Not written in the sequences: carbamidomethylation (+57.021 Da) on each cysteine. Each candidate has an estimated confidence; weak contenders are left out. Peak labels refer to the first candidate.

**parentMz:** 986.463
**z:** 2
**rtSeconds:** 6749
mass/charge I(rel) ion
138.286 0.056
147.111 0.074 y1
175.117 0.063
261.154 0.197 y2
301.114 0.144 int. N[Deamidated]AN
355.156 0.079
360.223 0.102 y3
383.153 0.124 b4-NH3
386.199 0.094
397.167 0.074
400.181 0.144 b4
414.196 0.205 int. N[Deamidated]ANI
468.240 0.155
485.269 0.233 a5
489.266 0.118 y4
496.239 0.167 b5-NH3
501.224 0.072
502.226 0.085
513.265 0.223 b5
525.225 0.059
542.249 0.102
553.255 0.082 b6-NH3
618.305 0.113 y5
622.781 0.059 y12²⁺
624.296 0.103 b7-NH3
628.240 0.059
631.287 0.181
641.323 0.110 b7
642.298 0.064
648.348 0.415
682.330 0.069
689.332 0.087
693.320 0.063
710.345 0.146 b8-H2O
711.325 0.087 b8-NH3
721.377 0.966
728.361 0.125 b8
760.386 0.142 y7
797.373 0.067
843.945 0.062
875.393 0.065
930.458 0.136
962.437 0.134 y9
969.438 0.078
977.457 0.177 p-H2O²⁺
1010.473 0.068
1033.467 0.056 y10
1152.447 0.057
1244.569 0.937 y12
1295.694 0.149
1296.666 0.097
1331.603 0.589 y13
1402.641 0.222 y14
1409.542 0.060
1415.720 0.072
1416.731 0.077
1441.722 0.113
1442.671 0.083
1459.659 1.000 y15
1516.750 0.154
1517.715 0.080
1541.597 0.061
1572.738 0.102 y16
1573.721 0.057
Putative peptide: VN[Deamidated]ANIGASPNASDAAEEVNK, 95%
Mods: deamidation on N2 | Intensity explained: 58% | Measured neutral mass: 1970.911 Da | Order not shown by the fragments: V1-N4, P9-N10, S12-D13

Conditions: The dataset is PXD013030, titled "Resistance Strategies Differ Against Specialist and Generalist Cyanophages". The sample: organism: Synechococcus; treatment: cyanophage infection. Digestion was done with trypsin. These are HCD spectra acquired on Q Exactive.